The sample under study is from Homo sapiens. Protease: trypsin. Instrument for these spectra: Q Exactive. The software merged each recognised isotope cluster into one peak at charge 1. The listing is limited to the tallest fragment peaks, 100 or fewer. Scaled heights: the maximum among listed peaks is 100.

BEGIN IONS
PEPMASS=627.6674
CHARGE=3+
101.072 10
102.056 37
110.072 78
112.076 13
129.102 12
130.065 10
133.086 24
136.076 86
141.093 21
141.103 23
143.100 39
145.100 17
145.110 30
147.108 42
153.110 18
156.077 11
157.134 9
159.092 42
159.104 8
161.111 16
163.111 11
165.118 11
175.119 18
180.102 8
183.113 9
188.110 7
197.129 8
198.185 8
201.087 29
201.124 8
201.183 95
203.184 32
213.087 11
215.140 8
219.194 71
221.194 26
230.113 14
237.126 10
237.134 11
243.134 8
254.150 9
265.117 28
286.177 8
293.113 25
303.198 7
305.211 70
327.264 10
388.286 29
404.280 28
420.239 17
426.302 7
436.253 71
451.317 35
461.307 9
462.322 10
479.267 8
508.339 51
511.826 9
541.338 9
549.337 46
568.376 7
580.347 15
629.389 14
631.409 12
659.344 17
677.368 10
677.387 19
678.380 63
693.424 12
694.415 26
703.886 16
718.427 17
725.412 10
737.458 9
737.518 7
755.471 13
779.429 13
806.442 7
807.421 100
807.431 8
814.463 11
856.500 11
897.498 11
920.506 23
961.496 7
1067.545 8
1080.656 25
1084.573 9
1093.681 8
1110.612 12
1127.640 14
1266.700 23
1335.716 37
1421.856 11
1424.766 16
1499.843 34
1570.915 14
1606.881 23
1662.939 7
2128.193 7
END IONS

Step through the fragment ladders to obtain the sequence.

For precursor m/z 627.6674 and charge 3+: neutral mass 1879.980 Da.

b-ion ladder, read starting at the N-terminus, from a single proton (1.007):
b1 436.253: +435.246 = M with the terminal +304.21
b2 549.337: +113.084 = L/I
b3 678.380: +129.043 = E
b4 807.421: +129.041 = E
b5 920.506: +113.085 = L/I
b6 1067.545: +147.039 = M(+15.99)
b7 1499.843: +432.298 = K(+304.21)
Mass difference, last b ion to MH+ minus H2O: 363.13 = a gap, not read here

What the steps support is [iTRAQ8plex]-MLEELM[Oxidation]K[iTRAQ8plex]<363.13>; they leave the rest open. Leu and Ile weigh the same, so both are written L.

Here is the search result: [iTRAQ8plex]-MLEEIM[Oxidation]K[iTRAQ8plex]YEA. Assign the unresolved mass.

Gap 363.13 -> YEA (363.143)
Whole peptide: calculated 1879.988 Da, measured 1879.980.

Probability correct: 99%
Interpreted peaks: 807.421 (b4), 136.076 (immonium Y), 436.253 (b1), 305.211 (whole tag), 678.380 (b3), 549.337 (b2), 102.056 (immonium E), 1499.843 (b7), 201.087 (y2-H2O), 920.506 (b5), 779.429 (a4), 693.424 (internal IM[Oxidation]K[iTRAQ8plex]), 814.463 (y4), 897.498 (y5-CH4SO), 725.412 (internal K[iTRAQ8plex]YE), 1067.545 (b6), 961.496 (y5)